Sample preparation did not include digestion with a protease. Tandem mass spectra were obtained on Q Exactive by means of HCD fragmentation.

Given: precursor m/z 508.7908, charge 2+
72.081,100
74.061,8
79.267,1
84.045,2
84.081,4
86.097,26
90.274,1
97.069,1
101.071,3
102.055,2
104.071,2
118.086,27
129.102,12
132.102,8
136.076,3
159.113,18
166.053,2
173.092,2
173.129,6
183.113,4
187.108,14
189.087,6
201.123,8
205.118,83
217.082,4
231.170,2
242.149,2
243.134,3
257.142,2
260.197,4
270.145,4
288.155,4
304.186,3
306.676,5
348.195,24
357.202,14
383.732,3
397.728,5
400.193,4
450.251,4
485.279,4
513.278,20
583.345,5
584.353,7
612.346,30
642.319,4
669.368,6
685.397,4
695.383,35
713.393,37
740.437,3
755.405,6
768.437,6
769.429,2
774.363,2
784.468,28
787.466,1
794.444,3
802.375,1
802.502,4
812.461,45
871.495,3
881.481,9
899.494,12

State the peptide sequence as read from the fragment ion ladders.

Given a precursor m/z of 508.7908 and a charge of 2+, the neutral mass equals 1015.567 Da.

y series read C-terminus first; origin at water plus a proton (19.018):
y1 118.086: +99.068 = V
y2 205.118: +87.032 = S
y3 304.186: +99.068 = V
Step from the last y ion to MH+: 712.39 = a gap, not read here

For the b series, read from the N-terminus and start from a proton (1.007):
b? 400.193: +399.186 = a gap, not read here
b? 513.278: +113.085 = L/I
b? 612.346: +99.068 = V
b? 713.393: +101.047 = T
b? 812.461: +99.068 = V
b? 899.494: +87.033 = S
From the last b ion to the whole peptide (MH+, less water): 99.07 = V

That gives <399.186>LVTVSV; these steps do not settle the rest. I and L are not distinguished.

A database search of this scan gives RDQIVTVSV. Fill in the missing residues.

- RDQ: calculated 399.187, observed 399.186
Calculated mass 1015.566 Da; observed 1015.567 Da.

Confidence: confident
Assigned peaks:
  72.08 immonium V
  205.12 y2+
  812.46 b7+
  713.39 b6+
  695.38 b6-H2O+
  612.35 b5+
  784.47 a7+
  118.09 y1+
  86.10 immonium L/I
  348.20 b6-H2O++
  513.28 b4+
  187.11 y2-H2O+
  357.20 b6++
  899.49 b8+
  881.48 b8-H2O+
  201.12 int VT
  74.06 immonium T
  584.35 a5+
  173.13 int VT-CO
  306.68 b5++
  397.73 b7-H2O++
  270.15 int TVS-H2O
  183.11 int VT-H2O
  685.40 a6+
  288.16 int TVS
  485.28 a4+
  400.19 b3+
  450.25 b8++
  101.07 immonium Q
  304.19 y3+
  871.50 a8+
  794.44 b7-H2O+
  84.05 immonium Q-NH3
  257.14 b4++
  242.15 int QI